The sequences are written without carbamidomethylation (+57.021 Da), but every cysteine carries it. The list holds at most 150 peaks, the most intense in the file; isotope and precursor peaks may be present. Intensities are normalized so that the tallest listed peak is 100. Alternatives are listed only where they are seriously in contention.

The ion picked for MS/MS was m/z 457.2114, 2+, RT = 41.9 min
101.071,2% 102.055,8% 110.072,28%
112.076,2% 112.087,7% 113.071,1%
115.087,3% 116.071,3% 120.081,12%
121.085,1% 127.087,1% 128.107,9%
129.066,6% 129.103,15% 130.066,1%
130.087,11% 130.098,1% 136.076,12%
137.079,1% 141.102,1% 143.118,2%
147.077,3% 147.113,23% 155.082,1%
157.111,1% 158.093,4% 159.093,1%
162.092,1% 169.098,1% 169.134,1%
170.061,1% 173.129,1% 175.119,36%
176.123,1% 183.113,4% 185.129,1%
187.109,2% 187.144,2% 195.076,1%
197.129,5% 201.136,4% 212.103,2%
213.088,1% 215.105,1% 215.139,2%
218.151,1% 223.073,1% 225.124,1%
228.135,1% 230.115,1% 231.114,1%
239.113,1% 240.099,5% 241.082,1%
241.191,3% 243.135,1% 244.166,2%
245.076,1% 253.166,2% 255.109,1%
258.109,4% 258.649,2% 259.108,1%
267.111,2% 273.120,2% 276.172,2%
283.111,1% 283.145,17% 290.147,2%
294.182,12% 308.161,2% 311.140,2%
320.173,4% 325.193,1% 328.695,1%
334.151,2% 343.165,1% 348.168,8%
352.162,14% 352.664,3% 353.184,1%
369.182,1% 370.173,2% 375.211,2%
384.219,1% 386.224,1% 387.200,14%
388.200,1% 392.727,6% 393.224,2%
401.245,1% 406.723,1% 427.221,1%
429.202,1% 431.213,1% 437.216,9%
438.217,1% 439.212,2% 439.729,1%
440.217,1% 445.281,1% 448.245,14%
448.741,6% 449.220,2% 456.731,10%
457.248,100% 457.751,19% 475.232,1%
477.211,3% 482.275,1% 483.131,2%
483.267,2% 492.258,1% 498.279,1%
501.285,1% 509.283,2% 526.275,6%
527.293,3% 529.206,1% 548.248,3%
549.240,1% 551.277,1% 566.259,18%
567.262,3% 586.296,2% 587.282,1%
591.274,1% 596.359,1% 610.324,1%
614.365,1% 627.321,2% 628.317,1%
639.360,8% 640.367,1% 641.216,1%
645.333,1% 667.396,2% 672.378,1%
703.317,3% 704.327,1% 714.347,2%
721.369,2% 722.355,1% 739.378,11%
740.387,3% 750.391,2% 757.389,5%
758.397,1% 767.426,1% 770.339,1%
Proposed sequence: [Gln->pyro-Glu]-QVHEFDR - very high, 99%
Mods: cyclisation to pyroglutamate on the N-terminus | Molecular formula: C40H56N12O13 | Calculated monoisotopic mass: 912.4090 Da | Error: -0.8 ppm | Intensity explained: 28% | Observed mass: 912.408 Da | Stretches of unproven order: Q1-V2
Ions assigned: 175.12 = y1 | 290.15 = y2 | 437.22 = y3 | 566.26 = y4 | 703.32 = y5 | 352.16 = y5++ | 348.17 = b3 | 477.21 = b4 | 157.11 = y1-H2O | 158.09 = y1-NH3 | 273.12 = y2-NH3 | 548.25 = y4-H2O | 183.11 = a2 | 320.17 = a3 | 529.21 = internal HEFD | 101.07 = imm Q | 102.06 = imm E | 110.07 = imm H | 112.09 = imm R-NH3 | 120.08 = imm F | 121.09 = imm F isotope | 176.12 = y1 isotope | 352.66 = y5++ isotope | 438.22 = y3 isotope | 567.26 = y4 isotope | 704.33 = y5 isotope

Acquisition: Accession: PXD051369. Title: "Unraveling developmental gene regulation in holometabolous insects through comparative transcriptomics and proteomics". Species: Bombyx mori. Recorded for this sample: material: whole animal; time: pupa, day 3 post-pupation; stage: pupa. Digestion of the proteins employed trypsin. Recorded with HCD fragmentation (instrument: Orbitrap Exploris 480).